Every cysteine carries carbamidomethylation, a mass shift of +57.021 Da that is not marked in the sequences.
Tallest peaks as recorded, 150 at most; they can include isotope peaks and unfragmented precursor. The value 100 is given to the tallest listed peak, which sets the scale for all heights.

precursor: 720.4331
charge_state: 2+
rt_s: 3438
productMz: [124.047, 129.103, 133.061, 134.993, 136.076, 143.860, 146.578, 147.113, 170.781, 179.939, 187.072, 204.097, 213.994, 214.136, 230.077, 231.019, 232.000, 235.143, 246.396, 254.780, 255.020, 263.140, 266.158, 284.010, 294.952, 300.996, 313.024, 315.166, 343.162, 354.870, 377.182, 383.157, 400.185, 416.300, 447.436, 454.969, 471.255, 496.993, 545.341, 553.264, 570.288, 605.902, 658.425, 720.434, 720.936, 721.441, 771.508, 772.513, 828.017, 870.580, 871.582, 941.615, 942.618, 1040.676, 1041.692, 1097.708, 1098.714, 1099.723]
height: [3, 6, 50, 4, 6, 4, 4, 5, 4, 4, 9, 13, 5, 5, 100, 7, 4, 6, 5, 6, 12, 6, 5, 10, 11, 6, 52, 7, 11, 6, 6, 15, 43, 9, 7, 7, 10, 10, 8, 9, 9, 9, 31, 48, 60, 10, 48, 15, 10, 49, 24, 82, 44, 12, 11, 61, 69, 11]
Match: DNIGVAVLLELRK
P(correct): 99%
Could also be: none in contention
Mods: none
Molecular formula: C64H114N18O19
Calculated monoisotopic mass: 1438.8508 Da
Explained intensity: 72%
Backbone bonds with an ion: 10 of 12
Protein: CCR4-NOT transcription complex subunit 6 (CNOT6, Q9ULM6)
Protein positions: 324-336
Species: Homo sapiens
Residues the ladder does not order: D1-N2, L11-R12
Peak annotations: 147.11 y1 | 416.30 y3 | 545.34 y4 | 658.43 y5 | 771.51 y6 | 870.58 y7 | 941.62 y8 | 1040.68 y9 | 1097.71 y10 | 605.90 y11++ | 230.08 b2 | 343.16 b3 | 400.19 b4 | 570.29 b6 | 129.10 y1-H2O | 383.16 b4-NH3 | 553.26 b6-NH3 | 315.17 a3 | 720.43 p++ | 720.94 p++ isotope | 721.44 p++ 2nd isotope | 772.51 y6 isotope | 871.58 y7 isotope | 942.62 y8 isotope | 1098.71 y10 isotope | 1099.72 y10 2nd isotope

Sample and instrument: The origin of the sample is Homo sapiens. Enzyme used for proteolysis: trypsin. These are HCD spectra.